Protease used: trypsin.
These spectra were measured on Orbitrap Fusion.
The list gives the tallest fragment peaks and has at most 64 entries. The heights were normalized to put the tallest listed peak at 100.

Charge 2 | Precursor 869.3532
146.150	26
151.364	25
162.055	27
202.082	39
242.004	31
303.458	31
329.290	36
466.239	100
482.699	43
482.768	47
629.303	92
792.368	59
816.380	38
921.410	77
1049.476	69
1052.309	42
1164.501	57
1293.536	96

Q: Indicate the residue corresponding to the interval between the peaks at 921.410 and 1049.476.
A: The spacing of 128.066 matches glutamine (Q), whose residue mass is 128.059.

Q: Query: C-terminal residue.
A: R (arginine).

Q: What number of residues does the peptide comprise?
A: 13 residues in total.

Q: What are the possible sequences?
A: SNNEEDQEYYYQR
Reliability: 99%

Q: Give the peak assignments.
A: 466.239 y3, 629.303 y4, 792.368 y5, 921.410 y6, 1049.476 y7, 1164.501 y8, 1293.536 y9, 202.082 b2

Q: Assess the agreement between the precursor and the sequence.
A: Against the calculated m/z of 869.3530, the error is +0.2 ppm.

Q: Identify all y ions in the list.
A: y3, y4, y5, y6, y7, y8 and y9.

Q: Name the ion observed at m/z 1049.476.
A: The peak at m/z 1049.476 is y7: the last 7 residues (QEYYYQR), charge 1+.

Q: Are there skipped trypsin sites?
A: Zero missed sites.